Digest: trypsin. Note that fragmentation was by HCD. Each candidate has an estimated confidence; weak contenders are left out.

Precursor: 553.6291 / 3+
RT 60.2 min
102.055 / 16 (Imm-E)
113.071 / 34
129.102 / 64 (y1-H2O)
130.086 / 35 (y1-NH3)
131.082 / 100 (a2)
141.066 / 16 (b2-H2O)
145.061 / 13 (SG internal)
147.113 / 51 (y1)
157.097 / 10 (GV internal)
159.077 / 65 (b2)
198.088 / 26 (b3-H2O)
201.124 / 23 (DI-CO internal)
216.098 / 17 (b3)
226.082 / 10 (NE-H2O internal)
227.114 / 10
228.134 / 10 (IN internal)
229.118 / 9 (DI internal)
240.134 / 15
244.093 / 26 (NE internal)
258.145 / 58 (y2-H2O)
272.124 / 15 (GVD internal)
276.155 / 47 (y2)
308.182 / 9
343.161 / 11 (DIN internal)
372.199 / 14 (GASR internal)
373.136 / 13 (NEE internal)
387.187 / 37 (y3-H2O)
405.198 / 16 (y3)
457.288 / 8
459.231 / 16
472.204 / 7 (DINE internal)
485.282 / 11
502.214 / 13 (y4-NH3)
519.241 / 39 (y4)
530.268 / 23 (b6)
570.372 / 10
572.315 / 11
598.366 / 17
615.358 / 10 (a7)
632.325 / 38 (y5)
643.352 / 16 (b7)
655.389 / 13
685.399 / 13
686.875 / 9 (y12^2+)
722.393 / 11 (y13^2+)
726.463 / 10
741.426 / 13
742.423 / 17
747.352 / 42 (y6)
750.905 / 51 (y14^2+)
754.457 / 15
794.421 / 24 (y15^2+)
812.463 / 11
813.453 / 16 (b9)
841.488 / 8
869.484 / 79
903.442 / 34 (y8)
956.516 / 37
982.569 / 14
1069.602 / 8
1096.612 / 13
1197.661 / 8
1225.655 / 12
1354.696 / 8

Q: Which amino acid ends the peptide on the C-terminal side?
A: K, that is, lysine.

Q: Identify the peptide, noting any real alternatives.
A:
1. ASGASRIIGVDINEEK [0.99]